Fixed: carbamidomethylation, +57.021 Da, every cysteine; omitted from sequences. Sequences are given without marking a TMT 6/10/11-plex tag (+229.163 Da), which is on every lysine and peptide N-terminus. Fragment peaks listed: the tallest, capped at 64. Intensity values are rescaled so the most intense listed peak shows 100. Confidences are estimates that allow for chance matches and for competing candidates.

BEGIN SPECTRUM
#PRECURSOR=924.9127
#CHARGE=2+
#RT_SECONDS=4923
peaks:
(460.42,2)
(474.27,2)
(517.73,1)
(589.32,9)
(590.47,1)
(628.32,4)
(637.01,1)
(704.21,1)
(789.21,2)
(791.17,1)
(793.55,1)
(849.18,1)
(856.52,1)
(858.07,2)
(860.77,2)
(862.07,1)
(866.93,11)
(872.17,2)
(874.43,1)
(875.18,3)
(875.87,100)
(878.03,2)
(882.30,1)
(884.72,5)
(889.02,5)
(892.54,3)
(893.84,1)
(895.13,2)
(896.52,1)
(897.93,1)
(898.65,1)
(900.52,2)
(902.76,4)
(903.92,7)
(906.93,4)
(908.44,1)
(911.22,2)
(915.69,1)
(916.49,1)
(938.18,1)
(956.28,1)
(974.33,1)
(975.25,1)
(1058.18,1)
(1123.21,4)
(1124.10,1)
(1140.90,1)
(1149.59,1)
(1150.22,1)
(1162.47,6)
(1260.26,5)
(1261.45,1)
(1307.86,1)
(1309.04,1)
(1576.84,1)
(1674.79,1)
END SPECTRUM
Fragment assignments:
* 589.32 = y5
* 1123.21 = y10
* 1260.26 = b9
* 628.32 = b4-H3PO4
* 1162.47 = b9-H3PO4
* 875.87 = p-H3PO4(2+)
* 590.47 = y5 iso1
* 1124.10 = y10 iso1
* 1261.45 = b9 iso1
Best hit: ISES(ph)GQFSDGLEDR
Estimated probability: 35%
Next best: IS(ph)ESGQFSDGLEDR, 15%
The peaks do not settle the modification site.
Precursor neutral mass: 1847.811 Da

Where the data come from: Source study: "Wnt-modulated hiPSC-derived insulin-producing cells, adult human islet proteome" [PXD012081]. Taxon: Homo sapiens. Recorded for this sample: run type: fraction series; material: hiPSC-derived pancreatic endocrine cells and adult pancreatic islets (mixed in TMT pool); extract: basic pH reversed-phase peptide fraction. For digestion, trypsin was used. Spectra were recorded on Orbitrap Fusion using CID fragmentation. Fragments were measured at unit resolution, so match them within 0.5 m/z.